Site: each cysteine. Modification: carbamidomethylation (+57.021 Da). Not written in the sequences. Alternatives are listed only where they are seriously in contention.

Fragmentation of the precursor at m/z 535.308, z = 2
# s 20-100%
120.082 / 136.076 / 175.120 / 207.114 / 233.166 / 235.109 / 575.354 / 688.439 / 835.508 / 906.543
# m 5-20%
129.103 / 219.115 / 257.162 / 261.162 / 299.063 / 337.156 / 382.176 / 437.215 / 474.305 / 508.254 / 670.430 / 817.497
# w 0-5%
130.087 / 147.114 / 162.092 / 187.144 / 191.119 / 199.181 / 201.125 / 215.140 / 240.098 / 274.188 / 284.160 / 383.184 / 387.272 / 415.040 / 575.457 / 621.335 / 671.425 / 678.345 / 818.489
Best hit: YAFLTSLVR
Probability correct: 99%
Mods: none; Theoretical neutral mass: 1068.5968 Da; Explained intensity: 91%; Cleavages seen: 8 of 8; Observed mass: 1068.601 Da
Fragment ions: y1 175.12 | y2 274.19 | y3 387.27 | y4 474.31 | y5 575.35 | y6 688.44 | y7 835.51 | y8 906.54 | b2 235.11 | b3 382.18 | y2-NH3 257.16 | y6-H2O 670.43 | y7-H2O 817.50 | y7-NH3 818.49 | a2 207.11 | internal LT-CO 187.14 | internal AF-CO 191.12 | internal SL 201.13 | internal LT 215.14 | internal AF 219.12 | internal FL-CO 233.17 | internal FL 261.16 | Imm-F 120.08 | Imm-Y 136.08

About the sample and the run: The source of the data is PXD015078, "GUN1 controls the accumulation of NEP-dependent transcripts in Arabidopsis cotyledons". The sample was taken from Arabidopsis thaliana. Sample details: strain: Col-0; genotype: wild type; material: seedlings (cotyledons); treatment: lincomycin; time: 6 days after sowing; extract: soluble protein fraction. The protease here was trypsin. The instrument was Q Exactive.